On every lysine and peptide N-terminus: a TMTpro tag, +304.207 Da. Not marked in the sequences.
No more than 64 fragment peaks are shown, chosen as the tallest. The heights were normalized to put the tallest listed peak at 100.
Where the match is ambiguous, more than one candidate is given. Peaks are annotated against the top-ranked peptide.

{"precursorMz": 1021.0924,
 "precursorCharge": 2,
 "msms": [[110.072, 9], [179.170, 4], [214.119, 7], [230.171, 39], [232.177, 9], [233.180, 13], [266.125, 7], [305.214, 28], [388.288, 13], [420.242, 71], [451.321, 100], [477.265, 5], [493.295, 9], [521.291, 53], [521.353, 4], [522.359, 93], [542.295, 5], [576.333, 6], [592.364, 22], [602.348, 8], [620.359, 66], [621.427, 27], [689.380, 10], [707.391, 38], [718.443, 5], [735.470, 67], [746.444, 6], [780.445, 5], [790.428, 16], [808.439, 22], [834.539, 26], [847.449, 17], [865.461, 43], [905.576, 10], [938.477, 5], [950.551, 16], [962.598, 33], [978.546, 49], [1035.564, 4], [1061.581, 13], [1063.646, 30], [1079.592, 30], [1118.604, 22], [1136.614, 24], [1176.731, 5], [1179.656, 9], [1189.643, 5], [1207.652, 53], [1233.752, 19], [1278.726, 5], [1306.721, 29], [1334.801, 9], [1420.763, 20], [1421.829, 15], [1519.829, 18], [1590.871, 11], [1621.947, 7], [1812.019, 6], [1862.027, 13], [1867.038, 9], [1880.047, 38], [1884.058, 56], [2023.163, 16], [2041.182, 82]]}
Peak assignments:
y(1) 451.321
y(2) 522.359
y(3) 621.427
y(4) 735.470
y(5) 834.539
y(6) 905.576
y(7) 962.598
y(8) 1063.646
y(9) 1176.731
y(10) 1233.752
y(11) 1334.801
y(12) 1421.829
y(14) 1621.947
b(1) 420.242
b(2) 521.291
b(3) 620.359
b(4) 707.391
b(5) 808.439
b(6) 865.461
b(7) 978.546
b(8) 1079.592
b(9) 1136.614
b(10) 1207.652
b(11) 1306.721
b(12) 1420.763
b(13) 1519.829
b(14) 1590.871
y(4)-NH3 718.443
b(3)-H2O 602.348
b(4)-H2O 689.380
b(5)-H2O 790.428
b(6)-H2O 847.449
b(8)-H2O 1061.581
b(9)-H2O 1118.604
b(10)-H2O 1189.643
a(2) 493.295
a(3) 592.364
a(5) 780.445
a(7) 950.551
a(10) 1179.656
a(11) 1278.726
parent 2041.182
int(VN) 214.119
cleaved tag 305.214
Ranked matches: {"DTVSTGLTGAVNVAK": "99%"}
Modified residues: only the fixed ones; Calculated mass: 2040.1712 Da; Backbone bonds with an ion: 14 of 14; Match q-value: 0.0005; Species: Homo sapiens; Neutral mass: 2040.170 Da; Order taken from the database: none

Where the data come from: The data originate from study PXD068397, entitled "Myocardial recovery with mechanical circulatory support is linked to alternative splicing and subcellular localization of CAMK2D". Species of origin: Homo sapiens. The protein sample was treated with trypsin for digestion. Instrument: Q Exactive HF-X. Fragment m/z values are singly charged equivalents where a charge could be assigned, and as recorded otherwise.